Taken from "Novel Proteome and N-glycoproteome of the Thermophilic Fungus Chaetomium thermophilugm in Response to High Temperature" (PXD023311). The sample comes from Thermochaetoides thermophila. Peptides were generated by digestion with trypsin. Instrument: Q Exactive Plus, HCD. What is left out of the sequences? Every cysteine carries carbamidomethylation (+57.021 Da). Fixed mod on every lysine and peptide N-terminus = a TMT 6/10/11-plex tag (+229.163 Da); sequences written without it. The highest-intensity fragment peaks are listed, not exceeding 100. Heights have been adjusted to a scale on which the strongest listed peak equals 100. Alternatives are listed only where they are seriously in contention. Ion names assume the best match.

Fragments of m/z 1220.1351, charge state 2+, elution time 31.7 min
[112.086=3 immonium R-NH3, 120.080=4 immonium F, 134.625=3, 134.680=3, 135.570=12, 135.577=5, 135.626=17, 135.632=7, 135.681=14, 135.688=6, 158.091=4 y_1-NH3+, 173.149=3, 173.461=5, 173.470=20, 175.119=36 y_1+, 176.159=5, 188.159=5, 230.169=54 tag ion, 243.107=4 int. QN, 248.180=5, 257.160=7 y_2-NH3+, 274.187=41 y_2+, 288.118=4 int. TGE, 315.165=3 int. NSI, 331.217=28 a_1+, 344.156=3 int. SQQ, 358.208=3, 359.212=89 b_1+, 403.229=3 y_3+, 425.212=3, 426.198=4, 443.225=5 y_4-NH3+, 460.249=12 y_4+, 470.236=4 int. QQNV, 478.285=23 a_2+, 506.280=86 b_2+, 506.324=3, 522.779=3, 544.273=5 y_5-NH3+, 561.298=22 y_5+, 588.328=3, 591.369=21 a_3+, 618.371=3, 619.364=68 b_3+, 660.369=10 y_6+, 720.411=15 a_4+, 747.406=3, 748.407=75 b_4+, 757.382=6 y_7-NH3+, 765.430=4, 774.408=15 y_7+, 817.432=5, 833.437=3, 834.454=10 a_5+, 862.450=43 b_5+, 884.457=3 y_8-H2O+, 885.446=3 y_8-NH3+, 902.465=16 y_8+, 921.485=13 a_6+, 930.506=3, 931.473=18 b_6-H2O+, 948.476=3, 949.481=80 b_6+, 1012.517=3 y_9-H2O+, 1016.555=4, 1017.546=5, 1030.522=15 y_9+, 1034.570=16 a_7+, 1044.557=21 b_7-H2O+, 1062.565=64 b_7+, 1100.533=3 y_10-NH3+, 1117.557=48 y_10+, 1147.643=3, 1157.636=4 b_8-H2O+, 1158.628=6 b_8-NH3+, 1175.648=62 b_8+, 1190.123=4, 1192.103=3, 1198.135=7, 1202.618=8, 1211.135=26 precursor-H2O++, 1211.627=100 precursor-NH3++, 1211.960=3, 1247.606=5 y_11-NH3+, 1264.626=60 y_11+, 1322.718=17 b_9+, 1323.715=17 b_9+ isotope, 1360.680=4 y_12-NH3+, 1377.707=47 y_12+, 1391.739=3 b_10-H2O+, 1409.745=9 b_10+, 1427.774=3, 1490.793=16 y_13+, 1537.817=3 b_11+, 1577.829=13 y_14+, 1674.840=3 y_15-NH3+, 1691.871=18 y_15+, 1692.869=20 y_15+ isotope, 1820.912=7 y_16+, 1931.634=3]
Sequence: EFLENSIIFSQQNVTGEVR, almost certain, 99%
Theoretical neutral mass: 2438.2644 Da; Intensity explained: 88%; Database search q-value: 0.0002; From protein: Argininosuccinate synthase (CTHT_0016030, G0S254); Protein positions: 356-374; Precursor neutral mass: 2438.256 Da